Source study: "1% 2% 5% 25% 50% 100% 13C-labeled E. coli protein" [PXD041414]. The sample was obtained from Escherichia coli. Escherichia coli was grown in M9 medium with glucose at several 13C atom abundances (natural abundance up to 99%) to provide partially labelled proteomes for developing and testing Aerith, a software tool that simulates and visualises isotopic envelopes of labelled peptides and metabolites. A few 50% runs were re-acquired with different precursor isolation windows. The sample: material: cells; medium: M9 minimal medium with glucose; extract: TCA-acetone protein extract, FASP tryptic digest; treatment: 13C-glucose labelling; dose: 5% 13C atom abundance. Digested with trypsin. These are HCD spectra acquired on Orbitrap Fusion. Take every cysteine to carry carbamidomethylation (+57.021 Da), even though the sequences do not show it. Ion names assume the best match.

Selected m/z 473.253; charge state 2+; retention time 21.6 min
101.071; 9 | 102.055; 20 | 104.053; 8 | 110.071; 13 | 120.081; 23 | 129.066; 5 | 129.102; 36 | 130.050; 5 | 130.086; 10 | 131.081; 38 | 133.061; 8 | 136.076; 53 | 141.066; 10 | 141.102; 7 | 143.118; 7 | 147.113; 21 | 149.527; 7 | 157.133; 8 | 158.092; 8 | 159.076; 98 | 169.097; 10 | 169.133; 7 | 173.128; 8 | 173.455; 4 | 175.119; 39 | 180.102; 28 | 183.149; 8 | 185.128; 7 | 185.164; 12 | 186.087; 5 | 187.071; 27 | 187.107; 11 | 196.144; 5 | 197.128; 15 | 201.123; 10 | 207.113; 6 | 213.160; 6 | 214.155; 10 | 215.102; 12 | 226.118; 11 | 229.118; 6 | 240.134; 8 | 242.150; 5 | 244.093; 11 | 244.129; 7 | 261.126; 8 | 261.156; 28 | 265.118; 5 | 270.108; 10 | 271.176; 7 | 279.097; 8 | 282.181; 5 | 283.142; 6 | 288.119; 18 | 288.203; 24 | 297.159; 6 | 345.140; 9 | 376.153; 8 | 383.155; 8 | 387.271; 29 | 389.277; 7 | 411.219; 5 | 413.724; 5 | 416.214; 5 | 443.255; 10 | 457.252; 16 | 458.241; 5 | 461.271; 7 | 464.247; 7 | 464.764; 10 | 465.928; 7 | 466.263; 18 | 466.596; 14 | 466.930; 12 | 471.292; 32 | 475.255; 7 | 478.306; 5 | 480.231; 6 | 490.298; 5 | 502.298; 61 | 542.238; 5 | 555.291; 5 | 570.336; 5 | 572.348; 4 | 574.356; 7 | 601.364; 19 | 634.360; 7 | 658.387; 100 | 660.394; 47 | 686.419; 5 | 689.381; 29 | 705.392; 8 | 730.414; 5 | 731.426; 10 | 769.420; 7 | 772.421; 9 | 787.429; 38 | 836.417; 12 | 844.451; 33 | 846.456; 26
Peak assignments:
175.119,y1 +R
288.203,y2 +L
387.271,y3 +V
502.298,y4 +D
601.364,y5 +V
658.387,y6 +G
787.429,y7 +E
844.451,y8 +G
159.076,b2 +TG
288.119,b3 +E
345.140,b4 +G
158.092,y1-17
271.176,y2-17
769.420,y7-18
413.724,y8-18^2
141.066,b2-18
270.108,b3-18
131.081,a2
464.247,p-18^2
244.093,int. GEG
102.055,E immonium
Peptide candidates:
1. TGEGVDVLR, near certain, 99%
Explained intensity: 40%; Bonds covered: 8 of 8; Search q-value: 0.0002; Source protein: tRNA modification GTPase MnmE (mnmE, Q8XB41); Neutral mass: 944.491 Da; Residues the ladder does not order: none